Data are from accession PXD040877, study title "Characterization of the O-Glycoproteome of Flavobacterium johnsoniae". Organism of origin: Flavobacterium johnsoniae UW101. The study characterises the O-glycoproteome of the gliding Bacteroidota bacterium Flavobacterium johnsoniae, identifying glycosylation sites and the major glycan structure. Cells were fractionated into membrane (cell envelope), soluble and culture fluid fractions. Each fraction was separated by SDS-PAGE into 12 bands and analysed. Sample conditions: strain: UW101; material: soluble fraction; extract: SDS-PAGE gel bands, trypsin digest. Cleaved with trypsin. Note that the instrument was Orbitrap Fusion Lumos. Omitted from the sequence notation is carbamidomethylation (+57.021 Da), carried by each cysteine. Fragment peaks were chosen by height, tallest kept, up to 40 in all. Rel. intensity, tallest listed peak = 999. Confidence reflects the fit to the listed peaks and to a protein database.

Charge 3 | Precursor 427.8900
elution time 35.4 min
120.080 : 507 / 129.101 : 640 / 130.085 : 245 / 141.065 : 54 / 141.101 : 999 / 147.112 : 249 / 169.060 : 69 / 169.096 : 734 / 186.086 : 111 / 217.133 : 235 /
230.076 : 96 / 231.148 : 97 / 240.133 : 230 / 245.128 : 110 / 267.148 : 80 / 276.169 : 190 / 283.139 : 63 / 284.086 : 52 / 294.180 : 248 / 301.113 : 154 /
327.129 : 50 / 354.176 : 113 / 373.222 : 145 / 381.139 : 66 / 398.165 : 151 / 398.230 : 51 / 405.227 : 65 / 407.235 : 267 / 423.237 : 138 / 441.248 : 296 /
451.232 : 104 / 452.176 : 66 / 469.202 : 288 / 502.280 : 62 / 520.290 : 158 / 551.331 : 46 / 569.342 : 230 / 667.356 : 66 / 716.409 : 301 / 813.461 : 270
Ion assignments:
* 147.11 = y1 +K
* 294.18 = y2 +F
* 441.25 = y3 +F
* 569.34 = y4 +K
* 716.41 = y5 +F
* 813.46 = y6 +P
* 407.24 = y6^2
* 169.10 = b2 +[Delta:H(2)C(2)]-AA
* 240.13 = b3 +A
* 354.18 = b4 +N
* 469.20 = b5 +D
* 129.10 = y1-H2O
* 130.09 = y1-NH3
* 276.17 = y2-H2O
* 423.24 = y3-H2O
* 551.33 = y4-H2O
* 452.18 = b5-NH3
* 141.10 = a2
* 186.09 = int AN
* 217.13 = int PF-CO
* 230.08 = int ND
* 245.13 = int PF
* 301.11 = int AND
* 327.13 = int NDP
* 373.22 = int PFK
* 398.17 = int ANDP
* 520.29 = int PFKF
* 667.36 = int PFKFF
* 120.08 = Imm-F
Potential peptides:
#1 [Delta:H(2)C(2)]-AAANDPFKFFK: strong, 85%
#2 anything else: very weak, 15%
Monoisotopic mass: 1280.6554 Da | Mass error: -5.6 ppm | Intensity explained: 91% | Bond coverage: 9 of 10 | Organism: Flavobacterium johnsoniae | Observed mass: 1280.648 Da | Order not fixed by the main ion series: A1-A2